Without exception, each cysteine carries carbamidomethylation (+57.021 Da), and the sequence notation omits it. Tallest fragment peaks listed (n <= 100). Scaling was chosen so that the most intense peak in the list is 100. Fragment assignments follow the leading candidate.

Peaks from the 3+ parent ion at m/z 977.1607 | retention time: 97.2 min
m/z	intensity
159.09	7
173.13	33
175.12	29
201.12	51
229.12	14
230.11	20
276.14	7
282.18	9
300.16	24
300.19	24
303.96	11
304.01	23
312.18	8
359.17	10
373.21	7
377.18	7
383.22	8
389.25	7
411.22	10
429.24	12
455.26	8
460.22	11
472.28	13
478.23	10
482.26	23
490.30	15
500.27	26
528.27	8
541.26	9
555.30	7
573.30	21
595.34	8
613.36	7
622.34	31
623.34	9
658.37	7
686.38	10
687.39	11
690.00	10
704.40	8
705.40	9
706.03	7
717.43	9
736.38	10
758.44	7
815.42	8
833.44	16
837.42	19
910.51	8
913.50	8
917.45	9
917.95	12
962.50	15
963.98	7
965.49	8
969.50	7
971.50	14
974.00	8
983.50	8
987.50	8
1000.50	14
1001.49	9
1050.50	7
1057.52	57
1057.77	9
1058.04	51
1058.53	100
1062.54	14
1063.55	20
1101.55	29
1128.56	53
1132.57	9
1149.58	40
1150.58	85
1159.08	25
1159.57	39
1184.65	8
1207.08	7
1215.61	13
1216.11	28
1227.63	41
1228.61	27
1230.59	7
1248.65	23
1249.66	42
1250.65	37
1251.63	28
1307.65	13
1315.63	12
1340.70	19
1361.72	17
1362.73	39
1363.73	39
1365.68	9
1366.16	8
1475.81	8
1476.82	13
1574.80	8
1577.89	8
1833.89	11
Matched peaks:
175.12 y1
312.18 y2
383.22 y3
622.34 y6
736.38 y7
837.42 y8
1000.50 y9
1057.52 y10
1128.56 y11
1227.63 y12
1340.70 y13
1574.80 y15
1833.89 y18
917.45 y18^2
974.00 y19^2
1058.04 y21^2
1101.55 y22^2
1215.61 y24^2
1315.63 y26^2
201.12 b2
300.19 b3
429.24 b4
500.27 b5
613.36 b6
815.42 b8
983.50 b10
282.18 b3-18
411.22 b4-18
482.26 b5-18
595.34 b6-18
965.49 b10-18
173.13 a2
472.28 a5
971.50 precursor-17^3
300.16 internal-VEA
541.26 internal-PALGSD
917.95 y18^2 M+1
1058.53 y21^2 M+1
1216.11 y24^2 M+1
Plausible peptides: {"SLVEALDSPALGSDSFIVAGYTNPAAAHR": "99%"}
Mods: none
Elemental formula: C129H201N35O43
Calculated monoisotopic mass: 2928.4618 Da
Precursor mass error: -0.5 ppm
Cleavages seen: 21 of 28
Source protein: Heme-binding protein soul3 (soul3, A0A8M1NAK1)
Residues: 226-254
Measured neutral mass: 2928.460 Da
Stretches of unproven order: S1-L2, P9-A10, G12-D14, S15-F16, P24-A26
Apparently also in the isolation window: TFQTLLVSTEDNITTIR (2+, m/z 976.52): b3 377.18, y3 389.25, b4 478.23, y4 490.30, b6 704.40, y6 717.43, y9 1062.54, y10 1149.58, y11 1248.65, y12 1361.72

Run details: The sample comes from Danio rerio. Sample details: material: photoreceptor outer segments (retina); genotype: bbs1 knockout; time: adult, 5 months; extract: sucrose gradient enriched outer segments. Enzyme used for proteolysis: trypsin. Acquired on Q Exactive HF with HCD.